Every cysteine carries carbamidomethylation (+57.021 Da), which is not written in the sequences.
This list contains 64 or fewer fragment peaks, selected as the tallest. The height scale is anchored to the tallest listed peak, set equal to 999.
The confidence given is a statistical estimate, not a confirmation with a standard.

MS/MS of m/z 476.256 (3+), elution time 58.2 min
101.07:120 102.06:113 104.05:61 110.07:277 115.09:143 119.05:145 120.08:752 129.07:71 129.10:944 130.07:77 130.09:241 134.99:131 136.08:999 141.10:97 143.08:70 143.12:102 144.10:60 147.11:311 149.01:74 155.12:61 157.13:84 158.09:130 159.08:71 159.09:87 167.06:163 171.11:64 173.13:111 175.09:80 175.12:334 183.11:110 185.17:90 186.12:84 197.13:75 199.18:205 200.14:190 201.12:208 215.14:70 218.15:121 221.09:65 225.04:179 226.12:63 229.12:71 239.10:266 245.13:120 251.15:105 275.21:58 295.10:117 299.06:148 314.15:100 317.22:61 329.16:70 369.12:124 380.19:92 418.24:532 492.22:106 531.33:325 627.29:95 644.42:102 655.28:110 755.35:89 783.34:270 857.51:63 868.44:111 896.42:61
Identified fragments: 175.12 (y1); 418.24 (y4); 531.33 (y5); 644.42 (y6); 329.16 (b3); 492.22 (b4); 655.28 (b5); 783.34 (b6); 896.42 (b7); 158.09 (y1-NH3); 245.13 (y2-NH3); 627.29 (a5); 755.35 (a6); 868.44 (a7); 101.07 (Imm-Q); 136.08 (Imm-Y)
Putative IDs:
  GRDYYQILGVSR [99%]
Elemental formula: C63H99N19O19 | Matched intensity: 34% | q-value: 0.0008 | Observed mass: 1425.746 Da | Order taken from the database: G1-D3, G9-S11

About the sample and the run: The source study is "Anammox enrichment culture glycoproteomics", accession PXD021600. The study covers Candidatus Kuenenia stuttgartensis and Candidatus Brocadia sapporoensis. The study characterises the surface-layer protein glycosylation of anammox bacteria, mainly Ca. Kuenenia stuttgartiensis, using a new untargeted glycoproteomics approach that bins glycan masses from high-resolution shotgun proteomics data. Enrichment culture biomass and a gel-isolated putative surface-layer protein of Ca. Brocadia sapporoensis were analysed. Conditions of this sample: material: enrichment culture biomass. Protease used: trypsin. Acquisition: HCD on Q Exactive.